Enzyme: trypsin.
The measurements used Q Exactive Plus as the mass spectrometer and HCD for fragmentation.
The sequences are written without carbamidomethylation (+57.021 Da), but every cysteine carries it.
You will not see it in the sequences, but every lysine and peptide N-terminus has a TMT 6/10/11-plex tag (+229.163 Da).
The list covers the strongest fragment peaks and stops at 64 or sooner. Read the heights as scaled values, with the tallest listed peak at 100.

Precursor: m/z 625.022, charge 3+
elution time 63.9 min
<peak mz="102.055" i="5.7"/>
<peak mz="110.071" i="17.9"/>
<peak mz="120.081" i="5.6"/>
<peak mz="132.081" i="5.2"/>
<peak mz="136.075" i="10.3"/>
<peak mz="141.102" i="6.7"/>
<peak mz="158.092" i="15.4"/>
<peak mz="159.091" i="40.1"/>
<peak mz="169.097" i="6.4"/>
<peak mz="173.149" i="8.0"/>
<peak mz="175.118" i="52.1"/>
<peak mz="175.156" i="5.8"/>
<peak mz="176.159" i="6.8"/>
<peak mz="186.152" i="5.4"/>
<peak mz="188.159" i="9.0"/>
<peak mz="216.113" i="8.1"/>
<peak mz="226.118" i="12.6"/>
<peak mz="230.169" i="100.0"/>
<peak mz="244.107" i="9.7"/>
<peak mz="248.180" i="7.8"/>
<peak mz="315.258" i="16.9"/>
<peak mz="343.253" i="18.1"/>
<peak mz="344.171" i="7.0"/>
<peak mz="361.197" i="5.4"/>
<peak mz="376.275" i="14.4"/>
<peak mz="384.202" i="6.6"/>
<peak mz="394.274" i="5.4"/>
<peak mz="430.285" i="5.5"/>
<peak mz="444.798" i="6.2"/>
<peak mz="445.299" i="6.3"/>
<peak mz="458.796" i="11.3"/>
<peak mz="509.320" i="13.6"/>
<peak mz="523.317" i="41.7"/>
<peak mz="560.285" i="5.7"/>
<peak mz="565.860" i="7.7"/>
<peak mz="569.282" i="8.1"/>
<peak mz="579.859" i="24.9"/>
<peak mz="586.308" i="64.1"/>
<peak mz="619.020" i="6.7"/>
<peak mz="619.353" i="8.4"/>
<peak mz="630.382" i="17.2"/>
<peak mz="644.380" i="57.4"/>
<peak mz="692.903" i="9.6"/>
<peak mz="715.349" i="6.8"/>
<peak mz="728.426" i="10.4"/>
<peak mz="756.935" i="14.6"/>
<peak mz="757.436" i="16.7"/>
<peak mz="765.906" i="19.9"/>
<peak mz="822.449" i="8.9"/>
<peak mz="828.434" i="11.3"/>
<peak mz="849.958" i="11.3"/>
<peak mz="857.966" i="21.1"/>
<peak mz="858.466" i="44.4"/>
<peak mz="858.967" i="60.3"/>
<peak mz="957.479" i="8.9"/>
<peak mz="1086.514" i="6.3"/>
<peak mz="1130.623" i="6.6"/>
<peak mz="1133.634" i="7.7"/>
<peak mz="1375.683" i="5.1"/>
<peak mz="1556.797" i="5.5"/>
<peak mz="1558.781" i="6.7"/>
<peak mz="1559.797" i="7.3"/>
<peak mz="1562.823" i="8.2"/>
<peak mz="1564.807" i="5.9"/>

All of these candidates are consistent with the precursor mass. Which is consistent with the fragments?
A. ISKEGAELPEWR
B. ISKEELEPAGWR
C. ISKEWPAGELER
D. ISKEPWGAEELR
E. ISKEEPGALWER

The answer is B.

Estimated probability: 0.99
Peaks accounted for:
102.06	Imm-E
141.10	internal-PA-CO
158.09	y1-NH3
159.09	Imm-W
169.10	internal-PA
175.12	y1
216.11	internal-GW-CO
226.12	internal-PAG
230.17	intact tag
244.11	internal-GW
315.26	a1
343.25	b1
344.17	y2-NH3
361.20	y2
394.27	b3 2+
430.29	b2
445.30	internal-SK
458.80	b4 2+
523.32	b5 2+
569.28	y5-NH3
579.86	b6 2+
586.31	y5
619.02	p-H2O 3+
619.35	p-NH3 3+
644.38	b7 2+
692.90	b8 2+
715.35	y6
728.43	b9 2+
756.94	b10 2+
757.44	b10 2+ isotope
765.91	y11 2+
828.43	y7
957.48	y8
1086.51	y9